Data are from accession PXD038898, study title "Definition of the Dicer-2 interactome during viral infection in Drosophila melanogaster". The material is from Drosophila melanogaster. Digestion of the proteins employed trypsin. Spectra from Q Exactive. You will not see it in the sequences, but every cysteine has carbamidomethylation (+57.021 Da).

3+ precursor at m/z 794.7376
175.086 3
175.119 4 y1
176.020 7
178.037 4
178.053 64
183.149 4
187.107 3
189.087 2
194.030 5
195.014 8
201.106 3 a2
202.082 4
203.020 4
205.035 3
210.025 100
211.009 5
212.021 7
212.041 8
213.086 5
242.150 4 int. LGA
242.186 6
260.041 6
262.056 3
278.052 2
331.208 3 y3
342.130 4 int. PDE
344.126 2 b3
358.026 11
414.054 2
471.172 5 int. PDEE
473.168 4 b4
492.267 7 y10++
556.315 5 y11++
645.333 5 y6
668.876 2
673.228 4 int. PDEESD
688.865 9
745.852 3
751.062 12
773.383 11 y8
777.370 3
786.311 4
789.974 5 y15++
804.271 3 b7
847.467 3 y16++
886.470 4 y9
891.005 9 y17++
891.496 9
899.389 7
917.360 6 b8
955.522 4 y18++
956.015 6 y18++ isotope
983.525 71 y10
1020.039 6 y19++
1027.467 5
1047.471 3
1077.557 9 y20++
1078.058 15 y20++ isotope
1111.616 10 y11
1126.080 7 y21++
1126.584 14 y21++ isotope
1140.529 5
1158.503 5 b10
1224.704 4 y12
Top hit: MPDEESDLLQIKPLGAGQEVGR (almost certain)
Modifications: none; Mass error: +0.5 ppm; Bond coverage: 16 of 21; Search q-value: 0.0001; Taxon: Drosophila melanogaster; Residues whose order the peaks leave open: L9-Q10, G15-A16, G17-E19, V20-G21